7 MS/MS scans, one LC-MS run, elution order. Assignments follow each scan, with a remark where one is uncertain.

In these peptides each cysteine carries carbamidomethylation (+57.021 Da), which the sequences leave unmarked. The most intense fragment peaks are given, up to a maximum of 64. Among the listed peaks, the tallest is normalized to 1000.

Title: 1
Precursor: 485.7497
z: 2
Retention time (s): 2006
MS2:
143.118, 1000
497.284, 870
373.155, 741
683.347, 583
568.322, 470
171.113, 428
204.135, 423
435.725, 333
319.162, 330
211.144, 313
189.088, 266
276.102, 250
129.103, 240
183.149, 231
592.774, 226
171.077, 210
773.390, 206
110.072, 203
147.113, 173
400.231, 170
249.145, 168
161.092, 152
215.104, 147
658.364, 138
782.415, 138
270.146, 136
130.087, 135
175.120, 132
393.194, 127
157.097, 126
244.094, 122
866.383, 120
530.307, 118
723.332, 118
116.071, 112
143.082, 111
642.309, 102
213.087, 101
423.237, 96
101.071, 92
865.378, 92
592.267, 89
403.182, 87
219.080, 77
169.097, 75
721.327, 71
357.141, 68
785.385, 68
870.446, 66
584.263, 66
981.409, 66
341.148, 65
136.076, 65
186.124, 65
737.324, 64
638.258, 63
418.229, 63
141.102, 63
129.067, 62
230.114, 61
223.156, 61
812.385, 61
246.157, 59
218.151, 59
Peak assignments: no ion series assigned
Ranking: not identified

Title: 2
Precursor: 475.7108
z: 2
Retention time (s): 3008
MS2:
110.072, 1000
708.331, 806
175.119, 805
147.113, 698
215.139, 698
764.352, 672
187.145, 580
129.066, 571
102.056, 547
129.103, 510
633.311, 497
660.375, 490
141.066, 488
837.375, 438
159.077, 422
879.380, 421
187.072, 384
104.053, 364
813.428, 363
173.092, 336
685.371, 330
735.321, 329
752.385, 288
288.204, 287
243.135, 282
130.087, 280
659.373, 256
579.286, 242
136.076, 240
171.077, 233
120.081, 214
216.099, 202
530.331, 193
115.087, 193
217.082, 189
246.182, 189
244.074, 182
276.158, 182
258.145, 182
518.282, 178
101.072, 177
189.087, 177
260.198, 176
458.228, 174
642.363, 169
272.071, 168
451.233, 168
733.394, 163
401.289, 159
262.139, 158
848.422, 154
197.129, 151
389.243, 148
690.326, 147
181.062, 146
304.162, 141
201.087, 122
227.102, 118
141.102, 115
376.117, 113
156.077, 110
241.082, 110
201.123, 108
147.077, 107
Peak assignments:
147.113 y1
764.352 y6
102.056 imm E
129.103 y1-H2O
633.311 y5
159.077 a2
879.380 y7
187.072 b2
104.053 imm M
130.087 y1-NH3
276.158 y2
258.145 y2-H2O
518.282 y4
389.243 y3
376.117 internal MDE
Ranking:
1. ADMDELEK - 99%
Error: +0.8 ppm; Order taken from the database: none

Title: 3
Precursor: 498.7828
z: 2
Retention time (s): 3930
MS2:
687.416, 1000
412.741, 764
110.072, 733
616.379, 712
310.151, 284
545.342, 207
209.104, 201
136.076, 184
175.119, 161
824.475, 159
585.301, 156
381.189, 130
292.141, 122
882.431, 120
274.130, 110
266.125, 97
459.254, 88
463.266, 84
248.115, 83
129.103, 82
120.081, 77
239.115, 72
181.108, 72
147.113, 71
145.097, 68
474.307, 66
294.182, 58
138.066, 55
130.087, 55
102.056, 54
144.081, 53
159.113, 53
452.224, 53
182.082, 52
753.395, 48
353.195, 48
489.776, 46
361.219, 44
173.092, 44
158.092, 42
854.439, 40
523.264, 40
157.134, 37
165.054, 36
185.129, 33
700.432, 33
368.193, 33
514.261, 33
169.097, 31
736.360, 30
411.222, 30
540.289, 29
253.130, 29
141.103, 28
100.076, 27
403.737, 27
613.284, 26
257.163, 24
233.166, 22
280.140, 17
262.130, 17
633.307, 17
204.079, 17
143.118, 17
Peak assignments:
687.416 y7
412.741 y8^2
110.072 imm H
616.379 y6
310.151 b3
545.342 y5
209.104 internal HA
175.119 y1
824.475 y8
381.189 b4
292.141 b3-H2O
463.266 y9^2
239.115 internal TH
181.108 internal HA-CO
145.097 a2
452.224 b5
353.195 a4
489.776 parent-H2O^2
361.219 y3
173.092 b2
158.092 y1-NH3
157.134 internal AL-CO
185.129 internal AL
403.737 y8-H2O^2
280.140 internal HAA
Ranking:
1. ATHAALAVSR - 95%
Error: -0.2 ppm; Order taken from the database: L6-A7, V8-S9

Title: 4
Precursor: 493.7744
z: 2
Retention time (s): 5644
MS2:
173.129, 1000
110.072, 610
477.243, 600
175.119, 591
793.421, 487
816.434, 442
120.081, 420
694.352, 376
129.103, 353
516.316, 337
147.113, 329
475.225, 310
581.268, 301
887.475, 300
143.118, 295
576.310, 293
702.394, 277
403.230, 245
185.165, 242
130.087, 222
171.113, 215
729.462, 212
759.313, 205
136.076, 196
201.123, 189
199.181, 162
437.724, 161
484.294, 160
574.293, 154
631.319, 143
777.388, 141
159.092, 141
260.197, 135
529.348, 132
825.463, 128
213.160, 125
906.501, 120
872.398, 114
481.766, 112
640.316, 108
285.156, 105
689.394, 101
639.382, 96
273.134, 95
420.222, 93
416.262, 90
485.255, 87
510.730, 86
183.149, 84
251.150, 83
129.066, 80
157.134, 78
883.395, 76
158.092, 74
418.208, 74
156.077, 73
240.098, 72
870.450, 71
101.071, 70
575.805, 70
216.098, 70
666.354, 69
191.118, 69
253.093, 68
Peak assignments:
175.119 y1
816.434 y6
516.316 y4
887.475 y7
143.118 a2
702.394 y5
403.230 y3
171.113 b2
159.092 imm W
285.156 b3
158.092 y1-NH3
870.450 y7-NH3
Ranking:
1. VANWLVER - 95%
Error: -0.3 ppm; Order taken from the database: V6-E7

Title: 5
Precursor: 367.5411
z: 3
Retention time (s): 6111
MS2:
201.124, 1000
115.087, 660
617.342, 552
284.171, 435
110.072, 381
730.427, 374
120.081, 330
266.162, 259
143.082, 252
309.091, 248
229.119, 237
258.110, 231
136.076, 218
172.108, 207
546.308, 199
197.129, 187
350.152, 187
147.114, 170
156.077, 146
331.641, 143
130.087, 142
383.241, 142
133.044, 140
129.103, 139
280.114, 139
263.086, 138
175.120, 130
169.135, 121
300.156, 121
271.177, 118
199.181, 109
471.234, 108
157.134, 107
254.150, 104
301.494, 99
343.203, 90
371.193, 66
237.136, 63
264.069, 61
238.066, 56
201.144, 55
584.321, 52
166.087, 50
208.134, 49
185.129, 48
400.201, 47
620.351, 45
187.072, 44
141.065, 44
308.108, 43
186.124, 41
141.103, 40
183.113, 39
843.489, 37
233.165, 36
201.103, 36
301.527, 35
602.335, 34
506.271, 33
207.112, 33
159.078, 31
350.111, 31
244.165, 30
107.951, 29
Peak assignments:
115.087 a2
617.342 y5
284.171 y2
110.072 imm H
730.427 y6
266.162 y2-H2O
143.082 b2
258.110 b3
136.076 imm Y
546.308 y4
147.114 y1
130.087 y1-NH3
383.241 y3
129.103 y1-H2O
300.156 internal ADI
471.234 internal AYVH
371.193 b4
400.201 internal YVH
Ranking:
1. AADILAYVHK - 99%
Error: -1.0 ppm; Order taken from the database: none

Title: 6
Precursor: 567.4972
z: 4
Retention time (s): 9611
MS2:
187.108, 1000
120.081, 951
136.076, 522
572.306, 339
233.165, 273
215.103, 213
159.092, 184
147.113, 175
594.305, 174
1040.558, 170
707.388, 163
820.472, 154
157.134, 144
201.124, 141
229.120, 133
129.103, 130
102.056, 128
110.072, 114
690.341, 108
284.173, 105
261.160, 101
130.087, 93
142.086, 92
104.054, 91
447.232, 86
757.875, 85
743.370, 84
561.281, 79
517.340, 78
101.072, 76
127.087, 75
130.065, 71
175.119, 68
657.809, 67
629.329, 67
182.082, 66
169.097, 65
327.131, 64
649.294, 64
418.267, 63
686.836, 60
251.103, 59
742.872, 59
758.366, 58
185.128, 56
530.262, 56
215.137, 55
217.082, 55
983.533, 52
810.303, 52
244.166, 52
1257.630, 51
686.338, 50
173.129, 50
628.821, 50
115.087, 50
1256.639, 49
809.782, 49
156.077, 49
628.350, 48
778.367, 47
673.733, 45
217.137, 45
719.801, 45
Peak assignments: no ion series assigned
Ranking: none found

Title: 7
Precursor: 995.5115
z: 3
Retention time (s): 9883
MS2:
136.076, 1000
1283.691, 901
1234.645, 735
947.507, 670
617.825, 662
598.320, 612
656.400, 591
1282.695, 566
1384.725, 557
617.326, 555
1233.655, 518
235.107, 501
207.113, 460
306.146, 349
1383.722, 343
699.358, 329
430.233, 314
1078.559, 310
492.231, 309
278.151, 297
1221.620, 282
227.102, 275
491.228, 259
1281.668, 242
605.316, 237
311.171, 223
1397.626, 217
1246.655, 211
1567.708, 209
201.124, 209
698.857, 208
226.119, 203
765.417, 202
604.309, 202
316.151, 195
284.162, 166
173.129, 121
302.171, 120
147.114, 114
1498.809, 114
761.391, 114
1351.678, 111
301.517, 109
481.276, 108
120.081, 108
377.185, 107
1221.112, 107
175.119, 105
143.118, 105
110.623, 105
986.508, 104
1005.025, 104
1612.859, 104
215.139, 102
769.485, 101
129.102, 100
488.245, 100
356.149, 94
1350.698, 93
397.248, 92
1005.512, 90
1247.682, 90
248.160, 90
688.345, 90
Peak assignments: no ion series assigned
Ranking: no confident match

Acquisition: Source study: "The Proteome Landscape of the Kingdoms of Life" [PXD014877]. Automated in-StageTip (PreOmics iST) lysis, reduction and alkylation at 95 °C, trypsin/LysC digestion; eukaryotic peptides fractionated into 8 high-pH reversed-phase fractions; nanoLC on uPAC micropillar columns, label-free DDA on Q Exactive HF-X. The sample: organism: Gallus gallus; fraction: high-pH fraction 7. The digesting enzyme was trypsin. The data were collected using HCD fragmentation.